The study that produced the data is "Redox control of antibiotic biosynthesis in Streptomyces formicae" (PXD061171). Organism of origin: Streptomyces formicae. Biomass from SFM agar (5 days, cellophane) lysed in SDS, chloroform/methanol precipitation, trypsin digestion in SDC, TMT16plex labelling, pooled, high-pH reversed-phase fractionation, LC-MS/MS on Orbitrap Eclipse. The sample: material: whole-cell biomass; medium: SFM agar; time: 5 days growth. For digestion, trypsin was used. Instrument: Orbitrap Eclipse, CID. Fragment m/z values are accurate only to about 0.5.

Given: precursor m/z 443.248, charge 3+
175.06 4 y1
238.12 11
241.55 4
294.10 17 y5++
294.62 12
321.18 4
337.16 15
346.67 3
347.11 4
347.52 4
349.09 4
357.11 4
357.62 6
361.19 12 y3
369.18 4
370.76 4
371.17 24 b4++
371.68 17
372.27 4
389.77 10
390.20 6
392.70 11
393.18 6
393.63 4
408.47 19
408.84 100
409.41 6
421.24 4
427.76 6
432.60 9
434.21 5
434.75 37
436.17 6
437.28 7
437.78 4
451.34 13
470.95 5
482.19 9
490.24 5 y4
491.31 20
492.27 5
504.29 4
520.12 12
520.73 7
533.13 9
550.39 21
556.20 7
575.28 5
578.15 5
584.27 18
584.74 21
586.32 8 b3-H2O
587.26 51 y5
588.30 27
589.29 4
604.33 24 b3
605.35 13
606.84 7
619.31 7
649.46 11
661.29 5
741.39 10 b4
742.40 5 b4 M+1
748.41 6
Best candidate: [TMTpro]-IGEHPESVR
Probability correct: 95%
Chemical formula: C51[13C]7H95N15[15N]2O18
Theoretical neutral mass: 1326.7217 Da
Cleavages seen: 5 of 8
Source protein: Tetratricopeptide repeat family (KY5_6582, A0A291QIG9)
Residues: 513-521
Neutral mass: 1326.722 Da
Order taken from the database: I1-E3, S7-V8